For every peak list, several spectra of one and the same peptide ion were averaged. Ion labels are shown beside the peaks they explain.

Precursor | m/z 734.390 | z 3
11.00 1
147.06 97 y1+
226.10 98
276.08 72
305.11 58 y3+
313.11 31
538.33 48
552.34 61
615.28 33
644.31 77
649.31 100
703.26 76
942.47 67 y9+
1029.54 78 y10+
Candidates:
  STPLPPPAAPTAASQNPQVAASK (tentative)

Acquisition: The sample was taken from Zea mays. Tandem mass spectra were obtained by HCD. MS2 resolution: low (0.5 m/z tolerance).